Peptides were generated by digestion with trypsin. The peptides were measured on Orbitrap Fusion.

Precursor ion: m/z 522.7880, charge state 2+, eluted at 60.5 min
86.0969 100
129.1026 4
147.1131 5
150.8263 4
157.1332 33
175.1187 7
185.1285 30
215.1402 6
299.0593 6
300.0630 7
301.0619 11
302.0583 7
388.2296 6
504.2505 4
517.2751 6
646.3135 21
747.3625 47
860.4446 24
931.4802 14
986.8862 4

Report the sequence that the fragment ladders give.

The precursor ion (m/z 522.7880, charge 2+) has a neutral mass of 1043.561 Da.

y series | from C-terminus | start H2O + H+ (19.018):
y1 175.1187: +156.1009 = R
y3 388.2296: +213.1109 = a gap that fits G + R, or N + V (order open)
y4 517.2751: +129.0455 = E
y5 646.3135: +129.0384 = E
y6 747.3625: +101.0490 = T
y7 860.4446: +113.0821 = L/I
y8 931.4802: +71.0356 = A
Last y -> MH+ (whole peptide): 113.09 = L/I

Reading, N- to C-terminus: LALTEE{213.1109}R (unresolved stretches are given as masses). L = Leu or Ile.

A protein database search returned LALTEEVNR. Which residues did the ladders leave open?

Gap 213.1109 -> VN (213.111)
Peptide mass: 1043.561 Da (calculated).

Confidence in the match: very strong
Annotated peaks: {"y1+ +R": 175.1187, "y3+ +VN": 388.2296, "y4+ +E": 517.2751, "y5+ +E": 646.3135, "y6+ +T": 747.3625, "y7+ +L": 860.4446, "y8+ +A": 931.4802, "b2+ +LA": 185.1285, "a2+": 157.1332, "internal LT": 215.1402, "imm. L/I": 86.0969}